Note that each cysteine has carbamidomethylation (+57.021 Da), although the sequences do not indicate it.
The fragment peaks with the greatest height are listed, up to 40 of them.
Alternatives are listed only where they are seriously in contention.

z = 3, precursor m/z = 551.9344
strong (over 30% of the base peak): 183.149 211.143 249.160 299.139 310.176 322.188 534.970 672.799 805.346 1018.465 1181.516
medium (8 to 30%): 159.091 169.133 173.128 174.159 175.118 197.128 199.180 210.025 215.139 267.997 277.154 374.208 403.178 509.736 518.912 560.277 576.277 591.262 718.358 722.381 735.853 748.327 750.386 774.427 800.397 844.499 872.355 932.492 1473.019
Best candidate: VPLYYGGVGGDHEYK
Posterior probability: 99%
Molecular formula: C77H108N18O23 | Monoisotopic mass: 1652.7835 Da | Mass error: -1.3 ppm | Observed mass: 1652.781 Da
Marked peaks:
y7 805.346
y10 1018.465
y12^2 672.799
y11 1181.516
y2 310.176
internal-PLY 374.208
b2 197.128
y7^2 403.178
y14^3 518.912
a2 169.133
y10^2 509.736
b7 750.386
y11^2 591.262
y6 748.327
y4 576.277

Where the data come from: Species sampled: Nicotiana benthamiana. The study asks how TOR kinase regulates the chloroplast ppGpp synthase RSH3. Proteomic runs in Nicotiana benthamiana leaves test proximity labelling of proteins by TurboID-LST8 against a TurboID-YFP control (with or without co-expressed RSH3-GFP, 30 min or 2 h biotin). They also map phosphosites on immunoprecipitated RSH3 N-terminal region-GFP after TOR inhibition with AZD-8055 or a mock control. Recorded for this sample: material: leaf; treatment: biotin labelling; time: 30 min; extract: streptavidin enrichment of biotinylated proteins. Digestion enzyme: trypsin. Data were collected with HCD fragmentation on Q Exactive.